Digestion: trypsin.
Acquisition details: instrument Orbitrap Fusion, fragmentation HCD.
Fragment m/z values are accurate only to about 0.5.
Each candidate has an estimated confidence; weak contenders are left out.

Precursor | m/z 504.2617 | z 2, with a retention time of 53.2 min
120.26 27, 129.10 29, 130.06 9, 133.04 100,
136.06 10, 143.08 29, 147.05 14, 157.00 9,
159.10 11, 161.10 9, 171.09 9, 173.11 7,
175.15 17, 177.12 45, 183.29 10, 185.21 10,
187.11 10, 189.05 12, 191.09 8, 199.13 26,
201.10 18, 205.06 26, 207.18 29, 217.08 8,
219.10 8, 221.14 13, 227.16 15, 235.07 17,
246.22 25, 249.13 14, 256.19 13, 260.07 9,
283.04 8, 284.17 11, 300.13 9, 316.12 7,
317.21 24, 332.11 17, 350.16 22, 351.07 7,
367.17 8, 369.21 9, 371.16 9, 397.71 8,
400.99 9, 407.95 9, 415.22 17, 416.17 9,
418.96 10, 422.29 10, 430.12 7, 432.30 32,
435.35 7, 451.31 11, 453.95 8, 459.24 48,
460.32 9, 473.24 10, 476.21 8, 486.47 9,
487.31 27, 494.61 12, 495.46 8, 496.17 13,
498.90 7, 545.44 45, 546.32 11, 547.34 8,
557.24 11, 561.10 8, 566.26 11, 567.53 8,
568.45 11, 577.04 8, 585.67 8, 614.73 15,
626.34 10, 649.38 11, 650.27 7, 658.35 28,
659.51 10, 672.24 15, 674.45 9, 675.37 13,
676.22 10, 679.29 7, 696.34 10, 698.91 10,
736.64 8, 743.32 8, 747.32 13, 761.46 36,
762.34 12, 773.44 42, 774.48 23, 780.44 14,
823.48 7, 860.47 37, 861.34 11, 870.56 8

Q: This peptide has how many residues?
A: It has 9 residues.

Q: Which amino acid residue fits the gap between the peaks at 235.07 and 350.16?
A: A difference of 115.09 is observed; it matches aspartate (D), residue mass 115.03.

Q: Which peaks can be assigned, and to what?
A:
  175.15 y1
  246.22 y2
  317.21 y3
  432.30 y4
  545.44 y5
  658.35 y6
  773.44 y7
  860.47 y8
  235.07 b2
  350.16 b3
  415.22 y4-NH3
  217.08 b2-H2O
  332.11 b3-H2O
  207.18 a2
  351.07 b3 13C
  546.32 y5 13C
  659.51 y6 13C
  774.48 y7 13C
  861.34 y8 13C

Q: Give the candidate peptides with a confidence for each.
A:
1) FSDLLDAAR (confidence 99%)

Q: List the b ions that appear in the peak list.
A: b2 and b3.

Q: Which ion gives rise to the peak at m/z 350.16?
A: m/z 350.16 = b3; the first 3 residues (FSD), charge 1+.

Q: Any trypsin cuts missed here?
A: Zero.